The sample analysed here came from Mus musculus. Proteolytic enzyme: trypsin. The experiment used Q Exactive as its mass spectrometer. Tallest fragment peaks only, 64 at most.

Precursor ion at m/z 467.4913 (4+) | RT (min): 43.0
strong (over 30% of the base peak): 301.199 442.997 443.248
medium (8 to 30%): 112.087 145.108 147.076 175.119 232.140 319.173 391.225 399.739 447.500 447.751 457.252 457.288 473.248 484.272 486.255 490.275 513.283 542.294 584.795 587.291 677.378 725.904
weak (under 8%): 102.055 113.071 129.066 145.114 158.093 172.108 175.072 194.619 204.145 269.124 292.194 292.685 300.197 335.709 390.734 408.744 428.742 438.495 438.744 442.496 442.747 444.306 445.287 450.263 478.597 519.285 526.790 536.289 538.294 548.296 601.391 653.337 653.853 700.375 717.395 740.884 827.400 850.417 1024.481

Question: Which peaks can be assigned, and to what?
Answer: 112.087 immonium R-NH3, 145.108 whole tag, 158.093 y1-NH3, 175.119 y1, 204.145 a1, 232.140 b1, 269.124 int(PGN), 292.685 y4-NH3^2+, 301.199 y4^2+, 319.173 b2, 335.709 y5-H3PO4^2+, 399.739 y6-H3PO4^2+, 428.742 b7^2+, 442.997 parent-H3PO4^4+, 443.248 parent-H3PO4^4+ M+1, 457.252 y7-H3PO4^2+, 473.248 b4, 486.255 b8^2+, 513.283 int(LRDQ), 584.795 b10-H3PO4^2+, 587.291 b5, 601.391 y4, 653.337 int(PGNLRD), 677.378 y11-H3PO4^2+, 700.375 b6, 725.904 y12-H3PO4^2+

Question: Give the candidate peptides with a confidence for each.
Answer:
- (itraq4)-SSPGNLRDQS(ph)PK(itraq4)GR, 99%